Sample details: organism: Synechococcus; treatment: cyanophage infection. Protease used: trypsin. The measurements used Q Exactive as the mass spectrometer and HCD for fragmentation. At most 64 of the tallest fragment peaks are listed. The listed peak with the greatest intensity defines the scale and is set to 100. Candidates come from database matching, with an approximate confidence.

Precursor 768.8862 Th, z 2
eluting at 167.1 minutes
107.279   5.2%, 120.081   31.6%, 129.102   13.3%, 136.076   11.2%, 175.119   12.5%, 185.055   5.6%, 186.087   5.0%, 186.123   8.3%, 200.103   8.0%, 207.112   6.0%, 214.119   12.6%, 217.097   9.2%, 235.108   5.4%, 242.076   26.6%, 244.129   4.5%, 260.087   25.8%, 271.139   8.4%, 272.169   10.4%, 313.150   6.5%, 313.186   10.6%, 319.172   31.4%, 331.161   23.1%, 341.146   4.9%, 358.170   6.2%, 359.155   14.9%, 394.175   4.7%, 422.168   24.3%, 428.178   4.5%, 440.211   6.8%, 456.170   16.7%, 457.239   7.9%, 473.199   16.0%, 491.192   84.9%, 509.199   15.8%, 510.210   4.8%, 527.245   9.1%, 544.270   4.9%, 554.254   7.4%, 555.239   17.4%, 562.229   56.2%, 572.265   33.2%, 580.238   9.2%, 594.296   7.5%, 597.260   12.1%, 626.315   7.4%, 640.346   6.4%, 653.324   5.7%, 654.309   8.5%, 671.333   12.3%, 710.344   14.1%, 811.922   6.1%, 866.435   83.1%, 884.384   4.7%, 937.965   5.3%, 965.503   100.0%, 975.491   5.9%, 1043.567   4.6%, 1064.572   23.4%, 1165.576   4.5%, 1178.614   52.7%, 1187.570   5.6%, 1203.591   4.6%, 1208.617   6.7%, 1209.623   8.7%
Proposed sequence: DSGVNVVVGLYDGSR
Match confidence: 0.99
Elemental formula: C65H105N19O24 | Precursor error: -0.1 ppm | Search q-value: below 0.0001 | Residues the ladder does not order: D1-G3, V8-G9, Y11-D12, G13-S14
Fragment assignments: imm. Y (136.076); y1 (175.119); b2-H2O (185.055); internal VN-CO (186.123); internal VN (214.119); b3-H2O (242.076); internal SGV (244.129); b3 (260.087); internal GVN (271.139); internal VNV (313.186); y3 (319.172); a4 (331.161); b4-H2O (341.146); internal SGVN (358.170); b4 (359.155); b5-NH3 (456.170); b5 (473.199); a6 (544.270); b6-H2O (554.254); b6-NH3 (555.239); b6 (572.265); y5-NH3 (580.238); y5 (597.260); b7-H2O (653.324); b7-NH3 (654.309); b7 (671.333); y6 (710.344); y8 (866.435); y9 (965.503); y10 (1064.572); y11 (1178.614)